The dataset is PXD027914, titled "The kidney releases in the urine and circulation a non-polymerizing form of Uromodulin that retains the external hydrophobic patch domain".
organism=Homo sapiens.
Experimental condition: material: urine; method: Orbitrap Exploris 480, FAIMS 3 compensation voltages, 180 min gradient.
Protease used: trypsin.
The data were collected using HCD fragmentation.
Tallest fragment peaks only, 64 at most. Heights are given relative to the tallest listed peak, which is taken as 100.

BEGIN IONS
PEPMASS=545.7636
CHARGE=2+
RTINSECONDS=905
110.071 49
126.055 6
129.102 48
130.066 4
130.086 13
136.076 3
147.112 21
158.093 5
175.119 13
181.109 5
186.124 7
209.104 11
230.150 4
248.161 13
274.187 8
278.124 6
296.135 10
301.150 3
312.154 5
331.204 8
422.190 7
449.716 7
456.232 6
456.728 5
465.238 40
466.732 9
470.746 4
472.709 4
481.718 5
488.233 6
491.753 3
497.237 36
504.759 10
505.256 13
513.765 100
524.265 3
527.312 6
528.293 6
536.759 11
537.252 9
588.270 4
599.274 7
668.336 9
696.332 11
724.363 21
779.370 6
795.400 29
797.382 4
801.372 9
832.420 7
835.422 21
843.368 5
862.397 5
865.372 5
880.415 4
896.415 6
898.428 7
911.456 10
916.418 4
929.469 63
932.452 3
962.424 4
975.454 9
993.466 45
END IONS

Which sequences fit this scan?
PPSREEM[Oxidation]TK
Certainty: 99%

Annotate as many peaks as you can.
ion	m/z
y1-H2O	129.102
y1-NH3	130.086
y1	147.112
y2-H2O	230.150
y2	248.161
b7++	422.190
y8-CH4SO++	465.238
b8++	472.709
y8-H2O++	488.233
y8++	497.237
precursor-CH4SO++	513.765
precursor-H2O++	536.759
precursor-NH3++	537.252
a6	668.336
b6	696.332
b7-CH4SO	779.370
y7-CH4SO	832.420
b7	843.368
b8-CH4SO	880.415
y7	896.415
y8-CH4SO	929.469
y8-H2O	975.454
y8	993.466

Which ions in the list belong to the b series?
b6, b7 and b8.

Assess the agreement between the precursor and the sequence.
The error is +0.2 ppm relative to the theoretical m/z of 545.7635.

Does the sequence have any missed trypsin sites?
The missed-cleavage count is 1, with no cut after R4.

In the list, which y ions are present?
y1, y2, y7 and y8.